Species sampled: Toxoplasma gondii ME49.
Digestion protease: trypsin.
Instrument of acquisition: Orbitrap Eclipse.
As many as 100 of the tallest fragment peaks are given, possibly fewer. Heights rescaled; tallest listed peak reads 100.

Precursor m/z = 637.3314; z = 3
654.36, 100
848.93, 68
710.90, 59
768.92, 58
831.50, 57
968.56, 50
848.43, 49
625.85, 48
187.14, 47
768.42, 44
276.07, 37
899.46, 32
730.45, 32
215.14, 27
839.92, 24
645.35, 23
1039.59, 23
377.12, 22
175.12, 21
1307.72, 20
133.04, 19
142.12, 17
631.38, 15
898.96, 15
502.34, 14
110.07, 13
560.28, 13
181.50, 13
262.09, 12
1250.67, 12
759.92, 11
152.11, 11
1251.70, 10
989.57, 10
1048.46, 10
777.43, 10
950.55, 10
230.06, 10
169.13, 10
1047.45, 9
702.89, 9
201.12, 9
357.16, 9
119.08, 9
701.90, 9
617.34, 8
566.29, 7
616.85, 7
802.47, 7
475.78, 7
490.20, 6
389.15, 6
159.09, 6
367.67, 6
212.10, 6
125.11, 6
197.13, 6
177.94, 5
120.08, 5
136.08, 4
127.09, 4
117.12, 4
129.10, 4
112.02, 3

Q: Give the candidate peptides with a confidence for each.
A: {"LTC(cam)DLGPNAHTVETLLR": "99%"}

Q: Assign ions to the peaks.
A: H immonium at 110.07 | C(cam) immonium at 133.04 | y1 at 175.12 | a2 at 187.14 | b2-H2O at 197.13 | int. TV at 201.12 | int. PN at 212.10 | b2 at 215.14 | int. TC(cam) at 262.09 | int. C(cam)D at 276.07 | b3-H2O at 357.16 | int. TC(cam)D at 377.12 | int. C(cam)DL at 389.15 | y8-H2O++ at 475.78 | b4 at 490.20 | y4 at 502.34 | y11-H2O++ at 616.85 | y11-NH3++ at 617.34 | y11++ at 625.85 | y5 at 631.38 | y12-H2O++ at 645.35 | y12++ at 654.36 | y13-H2O++ at 701.90 | y13++ at 710.90 | y6 at 730.45 | y14++ at 768.42 | y14++ iso1 at 768.92 | y7 at 831.50 | y15-NH3++ at 839.92 | y15++ at 848.43 | y15++ iso1 at 848.93 | y16++ at 898.96 | y8-H2O at 950.55 | y8 at 968.56 | y9 at 1039.59 | y12 at 1307.72